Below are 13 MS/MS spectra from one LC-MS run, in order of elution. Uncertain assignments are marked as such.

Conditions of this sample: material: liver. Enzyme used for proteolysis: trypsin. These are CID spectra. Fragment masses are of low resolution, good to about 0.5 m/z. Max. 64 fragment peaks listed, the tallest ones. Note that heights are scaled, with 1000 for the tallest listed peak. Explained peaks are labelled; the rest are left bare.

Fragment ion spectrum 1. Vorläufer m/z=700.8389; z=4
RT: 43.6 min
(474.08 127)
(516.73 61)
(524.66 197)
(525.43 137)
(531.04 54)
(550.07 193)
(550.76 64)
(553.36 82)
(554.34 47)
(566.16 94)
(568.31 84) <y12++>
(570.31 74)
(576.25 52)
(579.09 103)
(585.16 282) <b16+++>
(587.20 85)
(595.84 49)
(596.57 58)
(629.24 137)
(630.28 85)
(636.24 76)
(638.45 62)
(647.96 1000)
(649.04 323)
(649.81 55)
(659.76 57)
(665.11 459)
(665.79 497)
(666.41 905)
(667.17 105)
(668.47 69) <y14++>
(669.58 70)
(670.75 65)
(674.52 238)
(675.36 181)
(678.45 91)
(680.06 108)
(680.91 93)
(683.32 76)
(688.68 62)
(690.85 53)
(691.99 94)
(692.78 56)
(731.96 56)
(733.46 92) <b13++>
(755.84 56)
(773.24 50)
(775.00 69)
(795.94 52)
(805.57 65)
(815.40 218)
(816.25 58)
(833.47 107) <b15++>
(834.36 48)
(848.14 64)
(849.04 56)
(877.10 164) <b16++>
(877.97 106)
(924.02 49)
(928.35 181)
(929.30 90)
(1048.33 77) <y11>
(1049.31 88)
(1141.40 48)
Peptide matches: {"(cam)-TNHIGHTGYLNTVTVSPDGSLC(cam)ASGGK": "15%", "TNHIGH(cam)TGYLNTVTVSPDGSLC(cam)ASGGK": "5%", "TNH(cam)IGHTGYLNTVTVSPDGSLC(cam)ASGGK": "5%"}
Same sequence; the site is what is uncertain.
Neutral mass: 2799.326 Da

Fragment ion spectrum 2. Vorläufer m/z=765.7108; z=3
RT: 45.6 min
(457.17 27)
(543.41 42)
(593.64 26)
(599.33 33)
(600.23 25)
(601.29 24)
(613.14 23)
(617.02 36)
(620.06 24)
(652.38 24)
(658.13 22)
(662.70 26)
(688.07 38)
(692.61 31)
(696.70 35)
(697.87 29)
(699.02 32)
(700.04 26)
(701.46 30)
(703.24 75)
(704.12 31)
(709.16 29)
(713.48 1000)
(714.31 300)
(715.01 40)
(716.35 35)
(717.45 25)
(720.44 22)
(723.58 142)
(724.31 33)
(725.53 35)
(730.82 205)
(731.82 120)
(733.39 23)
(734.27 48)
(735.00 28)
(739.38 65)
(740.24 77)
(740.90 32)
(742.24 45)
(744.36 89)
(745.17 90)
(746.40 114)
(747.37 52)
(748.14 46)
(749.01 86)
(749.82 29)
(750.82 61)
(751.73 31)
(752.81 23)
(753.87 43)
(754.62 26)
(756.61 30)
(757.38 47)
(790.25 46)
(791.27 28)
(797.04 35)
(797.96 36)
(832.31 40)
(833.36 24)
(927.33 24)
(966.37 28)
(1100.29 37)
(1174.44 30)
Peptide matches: unassigned
Neutral mass: 2294.111 Da

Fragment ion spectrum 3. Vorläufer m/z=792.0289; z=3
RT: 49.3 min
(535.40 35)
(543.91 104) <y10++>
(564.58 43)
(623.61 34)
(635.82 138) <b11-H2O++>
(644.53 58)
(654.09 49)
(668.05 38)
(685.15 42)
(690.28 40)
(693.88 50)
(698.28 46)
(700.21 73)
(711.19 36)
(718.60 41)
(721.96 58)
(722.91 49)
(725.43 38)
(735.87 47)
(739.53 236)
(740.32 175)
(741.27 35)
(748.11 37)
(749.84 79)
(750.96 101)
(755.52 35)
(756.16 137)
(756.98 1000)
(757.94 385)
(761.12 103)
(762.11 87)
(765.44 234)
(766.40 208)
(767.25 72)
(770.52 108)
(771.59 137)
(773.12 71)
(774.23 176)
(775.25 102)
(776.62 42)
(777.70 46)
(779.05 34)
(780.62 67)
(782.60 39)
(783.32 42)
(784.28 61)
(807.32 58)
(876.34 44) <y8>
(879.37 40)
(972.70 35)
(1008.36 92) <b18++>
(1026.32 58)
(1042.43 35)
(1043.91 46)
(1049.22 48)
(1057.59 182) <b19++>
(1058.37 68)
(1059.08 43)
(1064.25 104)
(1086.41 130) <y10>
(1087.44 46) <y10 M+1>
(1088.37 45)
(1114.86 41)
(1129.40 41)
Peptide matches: {"(cam)-AHIMPAEFSSC(cam)PLNSDEAVNK": "40%", "AH(cam)IMPAEFSSC(cam)PLNSDEAVNK": "10%"}
Same sequence; the site is what is uncertain.
Neutral mass: 2373.065 Da

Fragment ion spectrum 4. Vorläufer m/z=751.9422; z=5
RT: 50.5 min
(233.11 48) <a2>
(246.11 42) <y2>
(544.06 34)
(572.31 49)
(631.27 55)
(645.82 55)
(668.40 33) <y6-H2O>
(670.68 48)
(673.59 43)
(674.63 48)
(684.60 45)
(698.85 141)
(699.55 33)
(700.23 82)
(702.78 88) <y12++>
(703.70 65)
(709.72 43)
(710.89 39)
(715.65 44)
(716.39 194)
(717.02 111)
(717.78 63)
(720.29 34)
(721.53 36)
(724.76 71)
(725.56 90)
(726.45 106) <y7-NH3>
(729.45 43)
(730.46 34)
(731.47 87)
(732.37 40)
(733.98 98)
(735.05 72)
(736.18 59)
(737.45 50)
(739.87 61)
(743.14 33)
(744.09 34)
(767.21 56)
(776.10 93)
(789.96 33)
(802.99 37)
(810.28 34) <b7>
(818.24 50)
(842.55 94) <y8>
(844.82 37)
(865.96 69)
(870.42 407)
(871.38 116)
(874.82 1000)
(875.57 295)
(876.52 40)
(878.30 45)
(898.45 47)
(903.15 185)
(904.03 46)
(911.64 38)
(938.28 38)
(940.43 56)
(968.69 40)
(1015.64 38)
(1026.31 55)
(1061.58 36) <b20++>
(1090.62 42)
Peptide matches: {"FLEEHPGGEEVLREQAGGDATENFED(cam)VGHSTDAR": "15%", "FLEEHPGGEEVLREQAGGDATENFE(cam)DVGHSTDAR": "15%", "FLEEHPGGEEVLREQAGGDATENFEDVGH(cam)STDAR": "5%"}
Same sequence; the site is what is uncertain.
Neutral mass: 3754.675 Da

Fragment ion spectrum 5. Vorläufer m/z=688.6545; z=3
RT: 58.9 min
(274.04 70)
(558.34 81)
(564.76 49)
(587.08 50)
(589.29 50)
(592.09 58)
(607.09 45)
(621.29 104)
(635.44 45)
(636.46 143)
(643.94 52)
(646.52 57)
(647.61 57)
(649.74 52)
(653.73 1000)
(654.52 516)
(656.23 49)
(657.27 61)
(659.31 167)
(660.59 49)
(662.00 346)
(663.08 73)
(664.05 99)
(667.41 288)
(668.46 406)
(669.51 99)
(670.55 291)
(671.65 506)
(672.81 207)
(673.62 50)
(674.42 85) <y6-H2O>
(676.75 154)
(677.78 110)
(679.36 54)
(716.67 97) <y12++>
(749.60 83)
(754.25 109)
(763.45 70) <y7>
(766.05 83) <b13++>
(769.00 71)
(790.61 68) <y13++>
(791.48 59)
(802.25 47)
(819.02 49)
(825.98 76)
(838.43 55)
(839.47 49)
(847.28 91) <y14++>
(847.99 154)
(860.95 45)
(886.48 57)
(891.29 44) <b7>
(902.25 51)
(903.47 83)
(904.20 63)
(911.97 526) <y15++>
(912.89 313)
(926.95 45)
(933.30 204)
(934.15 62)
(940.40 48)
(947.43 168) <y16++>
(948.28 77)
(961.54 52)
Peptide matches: {"(cam)-LAENFC(cam)VC(cam)HLATGDMLR": "35%"}
Neutral mass: 2062.942 Da

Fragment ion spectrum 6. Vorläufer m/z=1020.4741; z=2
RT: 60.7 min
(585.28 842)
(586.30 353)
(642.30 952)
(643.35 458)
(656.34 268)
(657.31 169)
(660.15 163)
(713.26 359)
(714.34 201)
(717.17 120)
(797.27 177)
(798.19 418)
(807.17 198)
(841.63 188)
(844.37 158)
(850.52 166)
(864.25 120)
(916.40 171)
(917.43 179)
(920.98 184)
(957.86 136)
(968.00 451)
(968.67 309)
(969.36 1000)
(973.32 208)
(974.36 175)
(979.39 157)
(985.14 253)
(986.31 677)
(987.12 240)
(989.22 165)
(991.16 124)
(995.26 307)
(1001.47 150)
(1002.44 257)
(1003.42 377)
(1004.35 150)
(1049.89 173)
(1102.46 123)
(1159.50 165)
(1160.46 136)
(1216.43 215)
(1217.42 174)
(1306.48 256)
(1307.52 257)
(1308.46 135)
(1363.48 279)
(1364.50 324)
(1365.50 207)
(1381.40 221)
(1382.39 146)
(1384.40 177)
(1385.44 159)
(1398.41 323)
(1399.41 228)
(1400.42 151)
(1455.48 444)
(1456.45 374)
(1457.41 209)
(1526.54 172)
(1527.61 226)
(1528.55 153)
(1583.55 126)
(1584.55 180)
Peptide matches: unassigned
Neutral mass: 2038.934 Da

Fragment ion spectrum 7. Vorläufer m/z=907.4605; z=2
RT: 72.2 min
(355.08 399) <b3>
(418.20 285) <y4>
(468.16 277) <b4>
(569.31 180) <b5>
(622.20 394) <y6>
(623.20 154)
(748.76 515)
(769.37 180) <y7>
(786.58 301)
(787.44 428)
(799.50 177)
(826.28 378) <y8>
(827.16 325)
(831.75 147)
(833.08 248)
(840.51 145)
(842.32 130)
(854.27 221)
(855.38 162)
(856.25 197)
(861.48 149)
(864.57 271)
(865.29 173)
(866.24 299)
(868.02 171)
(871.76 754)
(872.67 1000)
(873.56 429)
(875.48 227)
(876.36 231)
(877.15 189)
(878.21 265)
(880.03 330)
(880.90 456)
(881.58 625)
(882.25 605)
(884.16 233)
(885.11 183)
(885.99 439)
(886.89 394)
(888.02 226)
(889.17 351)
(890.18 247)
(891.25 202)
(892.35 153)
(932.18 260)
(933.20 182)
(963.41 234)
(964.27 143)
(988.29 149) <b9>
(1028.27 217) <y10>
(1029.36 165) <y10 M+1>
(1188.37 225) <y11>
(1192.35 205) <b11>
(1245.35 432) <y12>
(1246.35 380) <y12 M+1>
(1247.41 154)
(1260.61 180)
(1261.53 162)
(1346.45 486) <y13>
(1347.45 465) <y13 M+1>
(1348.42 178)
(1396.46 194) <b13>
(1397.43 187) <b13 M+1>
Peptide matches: {"(cam)-AILITGC(cam)DSGFGFSLAK": "60%"}
Neutral mass: 1812.906 Da

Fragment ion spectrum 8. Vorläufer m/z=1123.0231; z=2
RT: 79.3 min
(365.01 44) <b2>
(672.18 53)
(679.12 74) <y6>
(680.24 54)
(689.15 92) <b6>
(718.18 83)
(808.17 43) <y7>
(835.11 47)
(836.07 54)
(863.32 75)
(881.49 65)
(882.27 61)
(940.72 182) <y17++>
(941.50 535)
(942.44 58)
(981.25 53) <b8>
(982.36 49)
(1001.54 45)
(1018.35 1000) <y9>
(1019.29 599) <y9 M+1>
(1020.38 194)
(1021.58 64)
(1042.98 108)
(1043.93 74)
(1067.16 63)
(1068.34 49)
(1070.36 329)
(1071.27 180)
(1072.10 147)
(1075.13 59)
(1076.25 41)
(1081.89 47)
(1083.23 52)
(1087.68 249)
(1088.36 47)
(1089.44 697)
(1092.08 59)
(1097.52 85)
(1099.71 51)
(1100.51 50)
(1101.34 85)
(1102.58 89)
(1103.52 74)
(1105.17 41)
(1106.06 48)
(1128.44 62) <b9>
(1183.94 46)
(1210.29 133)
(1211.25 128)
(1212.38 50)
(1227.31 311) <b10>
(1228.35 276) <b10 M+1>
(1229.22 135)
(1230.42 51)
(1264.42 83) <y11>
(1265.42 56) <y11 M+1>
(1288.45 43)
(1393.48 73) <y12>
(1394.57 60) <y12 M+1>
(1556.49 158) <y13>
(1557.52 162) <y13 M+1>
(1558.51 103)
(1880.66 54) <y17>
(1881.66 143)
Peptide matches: {"(cam)-FC(cam)PAGVYEFVPLEQGDGFR": "40%"}
Neutral mass: 2244.032 Da

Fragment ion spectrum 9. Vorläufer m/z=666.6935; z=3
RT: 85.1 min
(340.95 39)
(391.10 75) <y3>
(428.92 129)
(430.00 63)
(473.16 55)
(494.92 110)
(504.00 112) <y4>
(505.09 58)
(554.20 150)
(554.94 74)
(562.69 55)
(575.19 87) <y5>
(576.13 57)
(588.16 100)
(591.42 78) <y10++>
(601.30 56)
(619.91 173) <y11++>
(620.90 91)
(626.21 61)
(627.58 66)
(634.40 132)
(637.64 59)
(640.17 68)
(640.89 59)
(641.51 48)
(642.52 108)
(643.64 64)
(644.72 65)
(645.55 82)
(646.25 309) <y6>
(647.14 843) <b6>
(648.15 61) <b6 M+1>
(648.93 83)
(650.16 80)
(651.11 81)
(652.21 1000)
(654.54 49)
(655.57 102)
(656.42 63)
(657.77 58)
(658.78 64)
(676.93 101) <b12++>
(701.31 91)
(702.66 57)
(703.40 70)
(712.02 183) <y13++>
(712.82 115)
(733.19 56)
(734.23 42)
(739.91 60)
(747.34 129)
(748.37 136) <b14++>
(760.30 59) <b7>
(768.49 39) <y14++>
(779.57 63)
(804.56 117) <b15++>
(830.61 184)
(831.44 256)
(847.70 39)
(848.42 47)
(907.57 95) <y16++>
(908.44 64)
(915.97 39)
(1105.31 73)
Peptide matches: {"ALDYLAIGVH(cam)ELAAISER": "40%", "ALDYLAIGVHE(cam)LAAISER": "25%"}
Same sequence; the site is what is uncertain.
Neutral mass: 1997.059 Da

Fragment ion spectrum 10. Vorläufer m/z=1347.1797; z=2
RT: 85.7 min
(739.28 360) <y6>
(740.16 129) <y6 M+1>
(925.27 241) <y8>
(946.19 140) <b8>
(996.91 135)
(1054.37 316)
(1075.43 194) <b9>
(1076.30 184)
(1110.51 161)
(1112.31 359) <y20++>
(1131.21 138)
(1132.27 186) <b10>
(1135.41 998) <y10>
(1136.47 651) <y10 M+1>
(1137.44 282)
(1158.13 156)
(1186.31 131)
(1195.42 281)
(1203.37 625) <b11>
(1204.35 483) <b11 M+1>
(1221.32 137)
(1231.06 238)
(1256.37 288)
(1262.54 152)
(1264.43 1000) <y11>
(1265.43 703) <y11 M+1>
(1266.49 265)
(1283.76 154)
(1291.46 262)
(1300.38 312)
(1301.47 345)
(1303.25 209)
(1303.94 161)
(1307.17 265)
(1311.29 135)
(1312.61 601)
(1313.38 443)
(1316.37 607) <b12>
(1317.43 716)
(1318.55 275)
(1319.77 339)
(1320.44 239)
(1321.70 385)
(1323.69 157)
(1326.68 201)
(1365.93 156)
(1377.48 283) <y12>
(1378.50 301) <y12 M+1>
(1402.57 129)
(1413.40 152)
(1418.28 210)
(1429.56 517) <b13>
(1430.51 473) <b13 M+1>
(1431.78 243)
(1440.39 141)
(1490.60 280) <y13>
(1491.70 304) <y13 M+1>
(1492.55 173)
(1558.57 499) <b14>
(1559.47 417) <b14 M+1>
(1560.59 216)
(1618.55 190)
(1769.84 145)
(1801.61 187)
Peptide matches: {"(cam)-LPDSVTFEEGALIEPLSVGIYAC(cam)R": "40%"}
Neutral mass: 2692.345 Da

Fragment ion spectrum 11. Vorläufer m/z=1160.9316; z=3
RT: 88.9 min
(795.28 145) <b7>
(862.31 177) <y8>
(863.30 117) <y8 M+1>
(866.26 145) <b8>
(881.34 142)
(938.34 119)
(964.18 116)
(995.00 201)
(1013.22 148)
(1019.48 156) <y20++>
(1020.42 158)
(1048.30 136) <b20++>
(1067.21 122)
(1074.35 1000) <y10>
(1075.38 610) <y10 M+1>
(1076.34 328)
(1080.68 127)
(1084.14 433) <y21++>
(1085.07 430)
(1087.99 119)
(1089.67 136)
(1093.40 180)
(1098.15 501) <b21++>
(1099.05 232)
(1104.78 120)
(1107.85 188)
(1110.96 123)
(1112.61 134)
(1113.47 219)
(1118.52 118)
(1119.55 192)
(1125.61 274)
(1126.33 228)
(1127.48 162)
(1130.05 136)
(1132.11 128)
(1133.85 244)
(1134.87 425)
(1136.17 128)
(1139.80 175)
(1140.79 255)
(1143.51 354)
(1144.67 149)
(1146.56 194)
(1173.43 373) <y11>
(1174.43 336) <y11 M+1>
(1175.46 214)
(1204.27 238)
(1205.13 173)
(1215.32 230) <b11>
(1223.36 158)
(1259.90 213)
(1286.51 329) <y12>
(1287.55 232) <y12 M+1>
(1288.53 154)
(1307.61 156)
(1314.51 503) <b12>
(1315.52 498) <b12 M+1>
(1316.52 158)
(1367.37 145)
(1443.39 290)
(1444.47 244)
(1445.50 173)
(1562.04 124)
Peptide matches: {"(cam)-ALQDPNVAAFMVEPIQGEAGVIVPDPGYLTGVR": "35%"}
Neutral mass: 3479.773 Da

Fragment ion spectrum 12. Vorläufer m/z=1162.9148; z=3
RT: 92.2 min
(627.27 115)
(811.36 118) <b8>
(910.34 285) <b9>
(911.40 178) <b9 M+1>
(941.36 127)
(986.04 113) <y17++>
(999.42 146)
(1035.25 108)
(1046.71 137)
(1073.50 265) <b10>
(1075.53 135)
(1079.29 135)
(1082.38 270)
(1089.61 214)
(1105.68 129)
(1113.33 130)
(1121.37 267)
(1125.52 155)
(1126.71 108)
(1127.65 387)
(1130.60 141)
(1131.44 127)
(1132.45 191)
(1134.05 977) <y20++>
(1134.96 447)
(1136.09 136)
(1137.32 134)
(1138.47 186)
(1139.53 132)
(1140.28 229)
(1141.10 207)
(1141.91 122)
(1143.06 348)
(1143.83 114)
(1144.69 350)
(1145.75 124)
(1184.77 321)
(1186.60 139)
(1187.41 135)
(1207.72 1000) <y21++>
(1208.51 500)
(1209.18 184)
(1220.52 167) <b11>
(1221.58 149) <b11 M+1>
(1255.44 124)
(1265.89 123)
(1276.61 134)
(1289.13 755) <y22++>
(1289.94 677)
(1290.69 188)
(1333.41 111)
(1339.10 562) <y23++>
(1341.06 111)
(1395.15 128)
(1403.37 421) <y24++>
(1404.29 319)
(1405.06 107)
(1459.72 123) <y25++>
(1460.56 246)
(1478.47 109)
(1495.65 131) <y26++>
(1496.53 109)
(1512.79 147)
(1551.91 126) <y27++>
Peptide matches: {"DVGILALEVYFPAQYVDQTDLEKFN(deam)NVEAGK": "35%", "DVGILALEVYFPAQYVDQTDLEKFNN(deam)VEAGK": "35%", "DVGILALEVYFPAQYVDQ(deam)TDLEKFNNVEAGK": "10%"}
Same sequence; the site is what is uncertain.
Neutral mass: 3485.723 Da

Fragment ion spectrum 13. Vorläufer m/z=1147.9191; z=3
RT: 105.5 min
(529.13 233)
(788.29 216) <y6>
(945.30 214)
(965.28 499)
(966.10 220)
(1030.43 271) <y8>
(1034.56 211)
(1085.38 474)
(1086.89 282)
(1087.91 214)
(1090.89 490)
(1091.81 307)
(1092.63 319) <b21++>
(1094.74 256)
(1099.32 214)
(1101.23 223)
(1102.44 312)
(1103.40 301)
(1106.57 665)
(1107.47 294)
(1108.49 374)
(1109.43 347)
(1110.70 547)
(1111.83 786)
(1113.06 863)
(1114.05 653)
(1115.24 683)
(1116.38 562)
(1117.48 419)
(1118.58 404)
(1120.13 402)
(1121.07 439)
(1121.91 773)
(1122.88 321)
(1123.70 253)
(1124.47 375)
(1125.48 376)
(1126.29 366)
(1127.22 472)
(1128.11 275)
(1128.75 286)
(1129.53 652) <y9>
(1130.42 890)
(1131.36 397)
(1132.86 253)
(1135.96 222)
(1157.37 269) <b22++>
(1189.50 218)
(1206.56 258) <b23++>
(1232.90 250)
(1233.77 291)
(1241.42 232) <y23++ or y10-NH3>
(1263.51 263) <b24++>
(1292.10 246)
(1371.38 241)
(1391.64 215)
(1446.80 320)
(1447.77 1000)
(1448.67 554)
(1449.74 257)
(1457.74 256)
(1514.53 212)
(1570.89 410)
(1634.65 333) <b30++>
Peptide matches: {"(cam)-LLHFSTFGGNPLAC(cam)AIGSAVLEVIEEENLQR": "35%"}
Neutral mass: 3440.735 Da